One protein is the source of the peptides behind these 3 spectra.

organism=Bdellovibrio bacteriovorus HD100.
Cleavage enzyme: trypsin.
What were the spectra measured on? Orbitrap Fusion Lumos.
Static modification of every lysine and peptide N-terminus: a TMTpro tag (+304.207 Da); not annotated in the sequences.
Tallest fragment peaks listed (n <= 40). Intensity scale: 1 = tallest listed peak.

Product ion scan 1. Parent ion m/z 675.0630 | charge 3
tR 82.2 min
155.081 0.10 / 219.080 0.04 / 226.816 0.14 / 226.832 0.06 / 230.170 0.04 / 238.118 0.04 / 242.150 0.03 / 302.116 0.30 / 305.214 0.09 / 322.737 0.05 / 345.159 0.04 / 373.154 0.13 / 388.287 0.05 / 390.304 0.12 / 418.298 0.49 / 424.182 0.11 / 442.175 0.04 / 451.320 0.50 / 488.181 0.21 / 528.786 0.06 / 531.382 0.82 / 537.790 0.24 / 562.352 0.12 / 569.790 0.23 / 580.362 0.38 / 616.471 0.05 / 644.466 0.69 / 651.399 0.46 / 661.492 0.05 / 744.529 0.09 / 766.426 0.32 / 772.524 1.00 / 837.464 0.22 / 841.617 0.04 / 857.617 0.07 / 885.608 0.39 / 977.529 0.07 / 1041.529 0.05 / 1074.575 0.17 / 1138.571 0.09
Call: ILIQLPGM[+15.9949]ADAEK [high]
Explained peaks: 155.081 = internal PG, 219.080 = internal M[+15.9949]A, 242.150 = internal IQ, 302.116 = internal PGM[+15.9949], 305.214 = tag ion, 373.154 = internal PGM[+15.9949]A, 390.304 = a1, 418.298 = b1, 451.320 = y1, 488.181 = internal PGM[+15.9949]AD, 531.382 = b2, 537.790 = y8-CH4SO++, 562.352 = y2-H2O, 569.790 = y8++, 580.362 = y2, 616.471 = a3, 644.466 = b3, 651.399 = y3, 744.529 = a4, 766.426 = y4, 772.524 = b4, 837.464 = y5, 857.617 = a5, 885.608 = b5, 1041.529 = y7, 1074.575 = y8-CH4SO, 1138.571 = y8

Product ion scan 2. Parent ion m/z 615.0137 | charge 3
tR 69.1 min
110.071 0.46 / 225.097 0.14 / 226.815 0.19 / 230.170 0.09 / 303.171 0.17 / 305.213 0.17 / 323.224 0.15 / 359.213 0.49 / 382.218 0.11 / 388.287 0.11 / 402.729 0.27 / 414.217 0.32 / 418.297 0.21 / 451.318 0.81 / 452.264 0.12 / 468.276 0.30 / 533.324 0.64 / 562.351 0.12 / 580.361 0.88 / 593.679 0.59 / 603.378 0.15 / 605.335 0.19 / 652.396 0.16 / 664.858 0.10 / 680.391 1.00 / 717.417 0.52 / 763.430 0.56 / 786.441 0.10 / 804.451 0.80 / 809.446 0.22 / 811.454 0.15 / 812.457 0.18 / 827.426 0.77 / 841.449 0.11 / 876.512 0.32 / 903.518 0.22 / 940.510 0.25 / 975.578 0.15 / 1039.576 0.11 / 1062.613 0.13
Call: LDFM[+15.9949]IVSHEK [high]
Explained peaks: 110.071 = immonium H, 225.097 = internal SH, 305.213 = tag ion, 359.213 = y3++, 402.729 = y4++, 418.297 = b1, 451.318 = y1, 452.264 = y5++, 533.324 = b2, 562.351 = y2-H2O, 580.361 = y2, 593.679 = precursor-CH4SO+++, 652.396 = a3, 680.391 = b3, 717.417 = y3, 763.430 = b4-CH4SO, 786.441 = y4-H2O, 804.451 = y4, 827.426 = b4, 876.512 = b5-CH4SO, 903.518 = y5, 940.510 = b5, 975.578 = b6-CH4SO, 1039.576 = b6, 1062.613 = b7-CH4SO

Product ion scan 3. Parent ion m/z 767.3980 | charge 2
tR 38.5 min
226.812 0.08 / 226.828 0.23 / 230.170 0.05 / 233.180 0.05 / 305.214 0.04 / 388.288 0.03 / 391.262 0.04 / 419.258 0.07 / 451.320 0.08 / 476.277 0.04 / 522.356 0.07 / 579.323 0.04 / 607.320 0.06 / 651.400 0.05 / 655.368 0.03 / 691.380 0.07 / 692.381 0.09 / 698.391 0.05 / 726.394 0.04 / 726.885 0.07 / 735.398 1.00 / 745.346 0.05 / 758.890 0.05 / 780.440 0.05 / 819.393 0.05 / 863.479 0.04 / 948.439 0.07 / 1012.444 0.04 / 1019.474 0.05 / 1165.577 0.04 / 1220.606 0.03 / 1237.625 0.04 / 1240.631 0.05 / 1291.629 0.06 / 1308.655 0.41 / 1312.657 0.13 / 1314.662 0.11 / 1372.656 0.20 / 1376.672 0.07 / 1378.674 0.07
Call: NGMM[+15.9949]EEAK [high]
Explained peaks: 305.214 = tag ion, 391.262 = a1, 419.258 = b1, 451.320 = y1, 476.277 = b2, 522.356 = y2, 579.323 = a3, 607.320 = b3, 651.400 = y3, 735.398 = precursor-CH4SO++, 758.890 = precursor-NH3++, 780.440 = y4, 819.393 = b5-CH4SO, 863.479 = y5-CH4SO, 948.439 = b6-CH4SO, 1012.444 = b6, 1019.474 = b7-CH4SO

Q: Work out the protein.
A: Protein translocase subunit SecD (secD, Q6MKZ2).

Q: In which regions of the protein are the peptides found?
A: ILIQLPGMADAEK (179-191), LDFMIVSHEK (202-211), NGMMEEAK (361-368).

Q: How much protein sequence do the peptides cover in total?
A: 5% (31 of 564 residues).